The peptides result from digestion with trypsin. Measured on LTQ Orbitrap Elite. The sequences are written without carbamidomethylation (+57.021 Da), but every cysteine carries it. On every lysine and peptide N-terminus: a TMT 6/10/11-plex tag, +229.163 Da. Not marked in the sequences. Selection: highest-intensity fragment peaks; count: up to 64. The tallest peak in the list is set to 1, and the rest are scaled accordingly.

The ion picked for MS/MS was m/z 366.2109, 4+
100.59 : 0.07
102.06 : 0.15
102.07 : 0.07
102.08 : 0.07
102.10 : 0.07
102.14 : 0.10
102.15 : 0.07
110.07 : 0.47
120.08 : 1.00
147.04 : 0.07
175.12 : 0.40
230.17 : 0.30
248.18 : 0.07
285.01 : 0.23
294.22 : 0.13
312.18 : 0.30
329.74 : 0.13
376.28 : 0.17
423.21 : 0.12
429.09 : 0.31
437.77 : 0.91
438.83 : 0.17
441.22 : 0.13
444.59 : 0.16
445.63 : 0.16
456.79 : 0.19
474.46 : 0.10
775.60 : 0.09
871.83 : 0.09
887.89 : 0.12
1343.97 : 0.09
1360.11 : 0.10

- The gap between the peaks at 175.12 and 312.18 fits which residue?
  Spacing 137.06 -> histidine (H), residue mass 137.06.

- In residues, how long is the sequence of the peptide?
  8 residues long.

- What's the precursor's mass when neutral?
  Multiplying (m/z − 1.00728) by 4 gives a neutral mass of 1460.814 Da.

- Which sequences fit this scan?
  KATDFEHR
Confidence in the match: high
Also possible: none

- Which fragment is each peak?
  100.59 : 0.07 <?>
102.06 : 0.15 <imm. E>
102.07 : 0.07 <?>
102.08 : 0.07 <?>
102.10 : 0.07 <?>
102.14 : 0.10 <?>
102.15 : 0.07 <?>
110.07 : 0.47 <imm. H>
120.08 : 1.00 <imm. F>
147.04 : 0.07 <?>
175.12 : 0.40 <y(1)>
230.17 : 0.30 <intact tag>
248.18 : 0.07 <?>
285.01 : 0.23 <?>
294.22 : 0.13 <b(1)^2>
312.18 : 0.30 <y(2)>
329.74 : 0.13 <b(2)^2>
376.28 : 0.17 <?>
423.21 : 0.12 <y(3)-H2O>
429.09 : 0.31 <?>
437.77 : 0.91 <b(4)^2>
438.83 : 0.17 <?>
441.22 : 0.13 <y(3)>
444.59 : 0.16 <?>
445.63 : 0.16 <?>
456.79 : 0.19 <?>
474.46 : 0.10 <?>
775.60 : 0.09 <?>
871.83 : 0.09 <?>
887.89 : 0.12 <?>
1343.97 : 0.09 <?>
1360.11 : 0.10 <?>

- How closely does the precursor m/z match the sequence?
  Theoretical m/z 366.2108; mass error +0.2 ppm.

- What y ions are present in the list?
  y1, y2 and y3.

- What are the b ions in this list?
  b1, b2 and b4.